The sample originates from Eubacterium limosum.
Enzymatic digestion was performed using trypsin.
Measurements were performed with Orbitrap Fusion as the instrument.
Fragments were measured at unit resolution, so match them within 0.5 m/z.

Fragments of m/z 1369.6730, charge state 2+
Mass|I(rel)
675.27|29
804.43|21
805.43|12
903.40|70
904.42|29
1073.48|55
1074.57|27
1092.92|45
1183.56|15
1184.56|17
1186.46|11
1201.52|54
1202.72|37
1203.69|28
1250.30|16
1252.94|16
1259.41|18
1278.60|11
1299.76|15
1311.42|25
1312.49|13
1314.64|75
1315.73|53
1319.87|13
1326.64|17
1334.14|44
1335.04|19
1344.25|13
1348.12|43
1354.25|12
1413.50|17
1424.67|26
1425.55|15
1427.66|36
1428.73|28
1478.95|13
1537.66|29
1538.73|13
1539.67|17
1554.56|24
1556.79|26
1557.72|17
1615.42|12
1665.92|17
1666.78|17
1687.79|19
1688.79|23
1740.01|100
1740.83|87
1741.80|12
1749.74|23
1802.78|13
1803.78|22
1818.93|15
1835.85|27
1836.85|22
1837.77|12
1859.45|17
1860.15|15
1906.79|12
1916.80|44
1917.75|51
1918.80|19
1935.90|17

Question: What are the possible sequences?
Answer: YAVGAFNVNDMEIIQGIVEAAQEEK
Estimated confidence: secure, 99%

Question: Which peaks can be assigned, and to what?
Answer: 675.27 = y6; 903.40 = y8 +VE; 1073.48 = y10 +GI; 1201.52 = y11 +Q; 1314.64 = y12 +I; 1427.66 = y13 +I; 1556.79 = y14 +E; 1687.79 = y15 +M; 1802.78 = y16 +D; 1916.80 = y17 +N; 1311.42 = b12; 1424.67 = b13 +I; 1537.66 = b14 +I; 1835.85 = b17 +QGI; 1183.56 = y11-H2O; 1184.56 = y11-NH3; 804.43 = b8-H2O or y7; 904.42 = y8 iso1; 1074.57 = y10 iso1; 1312.49 = b12 iso1; 1315.73 = y12 iso1; 1425.55 = b13 iso1; 1428.73 = y13 iso1; 1557.72 = y14 iso1; 1688.79 = y15 iso1; 1836.85 = b17 iso1; 1917.75 = y17 iso1

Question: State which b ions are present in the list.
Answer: b12, b13, b14 and b17.

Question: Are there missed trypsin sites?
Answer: Zero.

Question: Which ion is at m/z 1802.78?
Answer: The ion at m/z 1802.78 is y16, corresponding to the last 16 residues (DMEIIQGIVEAAQEEK), charge 1+.